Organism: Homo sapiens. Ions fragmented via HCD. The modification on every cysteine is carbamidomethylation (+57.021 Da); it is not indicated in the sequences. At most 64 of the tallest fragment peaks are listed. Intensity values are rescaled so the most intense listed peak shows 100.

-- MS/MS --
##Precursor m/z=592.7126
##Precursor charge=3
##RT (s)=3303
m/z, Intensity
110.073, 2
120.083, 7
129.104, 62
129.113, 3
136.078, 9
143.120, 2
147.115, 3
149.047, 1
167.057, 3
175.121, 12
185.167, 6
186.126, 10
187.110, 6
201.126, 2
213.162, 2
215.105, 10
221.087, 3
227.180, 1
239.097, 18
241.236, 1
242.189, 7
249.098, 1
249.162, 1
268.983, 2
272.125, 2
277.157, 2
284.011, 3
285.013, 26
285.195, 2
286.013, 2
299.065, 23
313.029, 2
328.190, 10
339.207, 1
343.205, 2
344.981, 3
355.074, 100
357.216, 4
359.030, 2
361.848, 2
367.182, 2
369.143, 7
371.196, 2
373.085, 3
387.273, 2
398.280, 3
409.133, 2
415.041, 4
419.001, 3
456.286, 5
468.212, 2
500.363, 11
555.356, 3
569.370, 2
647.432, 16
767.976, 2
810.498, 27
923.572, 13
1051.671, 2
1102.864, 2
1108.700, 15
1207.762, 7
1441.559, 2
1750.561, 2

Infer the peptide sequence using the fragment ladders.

Given a precursor m/z of 592.7126 and a charge of 3+, the neutral mass equals 1775.116 Da.

y-ion ladder, read starting at the C-terminus, from H2O plus a proton (19.018):
y1 175.121: +156.103 = R
y3 387.273: +212.152 = possibly L/I + V
y4 500.363: +113.090 = L/I
y5 647.432: +147.069 = F
y6 810.498: +163.066 = Y
y7 923.572: +113.074 = L/I
y8 1051.671: +128.099 = K
y9 1108.700: +57.029 = G
y10 1207.762: +99.062 = V
Between the last y ion and the whole peptide (MH+): 568.36 = residues left unassigned

Starting from a proton (1.007), the b series reads from the N-terminus:
b2 242.189: +241.182 = possibly K + L/I
b3 357.216: +115.027 = D
b4 456.286: +99.070 = V
b5 569.370: +113.084 = L/I

That gives <gap 241.182>DVLVGKLYFL<gap 212.152>R; these steps do not settle the rest. L stands for leucine or isoleucine, which have the same mass.

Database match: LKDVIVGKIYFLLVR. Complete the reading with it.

241.182 = LK (calculated 241.179)
212.152 = LV (calculated 212.152)
Its calculated mass is 1775.107 Da, and the precursor gives 1775.116.

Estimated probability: 99%
Annotated peaks:
810.498  y_6+
647.432  y_5+
1108.700  y_9+
923.572  y_7+
175.121  y_1+
500.363  y_4+
328.190  int(DVI)
136.078  imm Y
120.083  imm F
242.189  b_2+
1207.762  y_10+
456.286  b_4+
357.216  b_3+
129.113  imm R
398.280  int(IVGK)
767.976  y_13++
1051.671  y_8+
285.195  int(VGK)
387.273  y_3+
569.370  b_5+
339.207  b_3-H2O+